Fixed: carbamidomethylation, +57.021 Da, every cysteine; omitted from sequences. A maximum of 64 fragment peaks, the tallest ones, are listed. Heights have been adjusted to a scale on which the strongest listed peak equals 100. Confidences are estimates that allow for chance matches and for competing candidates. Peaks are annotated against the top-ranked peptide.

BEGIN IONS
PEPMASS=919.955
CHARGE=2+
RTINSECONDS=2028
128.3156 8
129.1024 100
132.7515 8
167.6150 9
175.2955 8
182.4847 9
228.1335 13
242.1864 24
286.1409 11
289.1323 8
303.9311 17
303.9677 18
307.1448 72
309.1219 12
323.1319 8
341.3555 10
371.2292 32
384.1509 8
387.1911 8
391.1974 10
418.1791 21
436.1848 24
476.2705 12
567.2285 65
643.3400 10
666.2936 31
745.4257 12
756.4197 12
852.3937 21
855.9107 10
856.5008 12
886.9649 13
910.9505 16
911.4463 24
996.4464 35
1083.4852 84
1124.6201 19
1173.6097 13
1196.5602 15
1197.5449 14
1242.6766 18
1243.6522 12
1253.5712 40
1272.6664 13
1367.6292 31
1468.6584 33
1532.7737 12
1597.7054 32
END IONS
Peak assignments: y2 = 307.1448, y3 = 436.1848, y4 = 567.2285, y5 = 666.2936, y7 = 852.3937, y9 = 996.4464, y10 = 1083.4852, y11 = 1196.5602, y12 = 1253.5712, y13 = 1367.6292, y14 = 1468.6584, y15 = 1597.7054, b2 = 242.1864, b3 = 371.2292, b6 = 643.3400, b7 = 756.4197, b12 = 1173.6097, b13 = 1272.6664, b15 = 1532.7737, y1-H2O = 129.1024, y2-H2O = 289.1323, y3-H2O = 418.1791, precursor-H2O++ = 910.9505, precursor-NH3++ = 911.4463
Possible peptides:
1) LKETNGLSGSSVVMECK (firm, 99%)
Mods: only the fixed ones; Theoretical neutral mass: 1837.8914 Da; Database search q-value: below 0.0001; Organism: Mus musculus; Observed mass: 1837.895 Da

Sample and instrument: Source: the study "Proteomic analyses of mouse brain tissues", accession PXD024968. The sample analysed here came from Mus musculus. Digest: trypsin. Run on Q Exactive HF, fragmented with HCD.